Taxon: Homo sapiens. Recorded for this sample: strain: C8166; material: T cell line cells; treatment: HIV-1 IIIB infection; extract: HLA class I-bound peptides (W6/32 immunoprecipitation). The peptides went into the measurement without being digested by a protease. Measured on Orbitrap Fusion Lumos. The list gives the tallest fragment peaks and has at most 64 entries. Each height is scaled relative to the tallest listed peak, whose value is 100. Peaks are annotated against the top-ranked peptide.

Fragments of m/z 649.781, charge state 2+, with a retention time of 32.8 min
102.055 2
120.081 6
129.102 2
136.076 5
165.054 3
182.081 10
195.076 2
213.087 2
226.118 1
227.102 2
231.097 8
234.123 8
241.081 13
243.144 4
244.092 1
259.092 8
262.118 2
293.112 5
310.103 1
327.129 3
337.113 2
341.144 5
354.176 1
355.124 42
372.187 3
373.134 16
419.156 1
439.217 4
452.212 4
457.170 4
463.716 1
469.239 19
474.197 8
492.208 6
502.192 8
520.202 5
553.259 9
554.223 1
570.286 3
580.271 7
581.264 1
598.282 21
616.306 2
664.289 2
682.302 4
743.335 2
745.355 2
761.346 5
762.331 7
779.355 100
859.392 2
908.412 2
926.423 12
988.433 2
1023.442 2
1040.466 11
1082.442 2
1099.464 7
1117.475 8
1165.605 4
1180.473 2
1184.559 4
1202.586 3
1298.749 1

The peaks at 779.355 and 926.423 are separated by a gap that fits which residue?
A gap of 147.068 fits phenylalanine (F), residue mass 147.068.

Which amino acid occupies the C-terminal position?
Tyrosine [Y].

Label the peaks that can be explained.
a1 102.055; imm(F) 120.081; imm(Y) 136.076; y1 182.081; internal PE 227.102; a2 231.097; internal NF-CO 234.123; b2-H2O 241.081; internal NK 243.144; internal EN 244.092; b2 259.092; internal NF 262.118; y2-H2O 293.112; internal PEN 341.144; internal ENK-H2O 354.176; b3-H2O 355.124; internal ENK 372.187; b3 373.134; y3 439.217; y7²⁺ 463.716; internal PENK 469.239; a4 492.208; b4-H2O 502.192; b4 520.202; y4 553.259; internal PENKE 598.282; y5-H2O 664.289; y5 682.302; y6-H2O 761.346; y6-NH3 762.331; y6 779.355; y7-H2O 908.412; y7 926.423; b8 988.433; y8-NH3 1023.442; y8 1040.466; b9-H2O 1099.464; b9 1117.475

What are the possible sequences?
EENFPENKEY
Chance of being right: 0.99

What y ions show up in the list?
y1, y3, y4, y5, y6, y7 and y8.

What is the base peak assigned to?
That peak, m/z 779.355, is y6: the last 6 residues (PENKEY), charge 1+.